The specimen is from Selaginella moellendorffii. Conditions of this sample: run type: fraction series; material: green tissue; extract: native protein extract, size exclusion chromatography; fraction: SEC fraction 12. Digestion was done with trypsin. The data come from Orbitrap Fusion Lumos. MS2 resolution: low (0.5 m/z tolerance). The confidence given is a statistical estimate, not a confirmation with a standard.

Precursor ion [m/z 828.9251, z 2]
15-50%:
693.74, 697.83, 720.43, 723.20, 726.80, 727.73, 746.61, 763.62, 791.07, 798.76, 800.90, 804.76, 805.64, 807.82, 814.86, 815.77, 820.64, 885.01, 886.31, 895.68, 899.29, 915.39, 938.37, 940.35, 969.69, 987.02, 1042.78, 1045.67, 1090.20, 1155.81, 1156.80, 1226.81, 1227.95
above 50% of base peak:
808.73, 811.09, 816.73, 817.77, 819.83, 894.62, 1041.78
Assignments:
- y8+, 894.62
- y9+, 1041.78
- y10+, 1155.81
- y11+, 1226.81
- y13++, 723.20
- b7+, 763.62
- b7-NH3+, 746.61
- y8+ iso1, 895.68
- y9+ iso1, 1042.78
- y10+ iso1, 1156.80
- y11+ iso1, 1227.95
Leading candidate: LVAFANFSEEFVAGR
Probability correct: 0.90
Not ruled out: none found
Calculated monoisotopic mass: 1655.8308 Da
Observed mass: 1655.836 Da
Order taken from the database: L1-V2, A3-F4, S8-R15